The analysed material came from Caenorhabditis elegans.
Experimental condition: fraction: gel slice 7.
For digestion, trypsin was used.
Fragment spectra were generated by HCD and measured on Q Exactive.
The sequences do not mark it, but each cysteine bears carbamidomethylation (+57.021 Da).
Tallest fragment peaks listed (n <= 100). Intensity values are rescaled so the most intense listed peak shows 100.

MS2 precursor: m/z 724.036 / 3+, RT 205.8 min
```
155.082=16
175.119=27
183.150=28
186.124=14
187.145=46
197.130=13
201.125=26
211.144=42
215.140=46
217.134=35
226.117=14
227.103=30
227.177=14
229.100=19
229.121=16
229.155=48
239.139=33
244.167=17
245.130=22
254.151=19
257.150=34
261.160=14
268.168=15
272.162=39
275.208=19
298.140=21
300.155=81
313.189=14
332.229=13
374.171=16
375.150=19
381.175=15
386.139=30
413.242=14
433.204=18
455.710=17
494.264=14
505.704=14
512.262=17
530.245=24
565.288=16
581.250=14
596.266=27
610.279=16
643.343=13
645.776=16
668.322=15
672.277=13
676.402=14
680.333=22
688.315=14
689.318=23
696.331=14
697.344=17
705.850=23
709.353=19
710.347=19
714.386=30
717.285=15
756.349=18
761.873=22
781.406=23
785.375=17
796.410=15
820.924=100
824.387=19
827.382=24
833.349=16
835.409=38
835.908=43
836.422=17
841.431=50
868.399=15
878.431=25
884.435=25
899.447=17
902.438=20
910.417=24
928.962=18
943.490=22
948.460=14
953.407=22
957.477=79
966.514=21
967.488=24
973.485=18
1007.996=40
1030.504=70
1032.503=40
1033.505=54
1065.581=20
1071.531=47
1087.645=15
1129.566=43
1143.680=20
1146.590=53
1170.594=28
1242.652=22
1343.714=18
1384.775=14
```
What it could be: {"[+42.0106]-LTGTDPEATIVGAFAM[+15.9949]FDKK": "70%"}
Neutral mass: 2169.086 Da
Assigned peaks: y15++ (820.924), y18++ (957.477), y9 (1030.504), a2 (229.155), y10 (1129.566), y19++ (1007.996), b2 (257.150), b2-H2O (239.139), y7-H2O (884.435), y16++ (878.431), b5 (530.245), b9-H2O (910.417), b8 (827.382), y11 (1242.652), internal-PEA (298.140), y10-CH4SO (1065.581), y7 (902.438), y2 (275.208), internal-TGTD (375.150), y17++ (928.962), y12 (1343.714), b7 (756.349), y8 (973.485), y10++ (565.288), y18-H2O++ (948.460)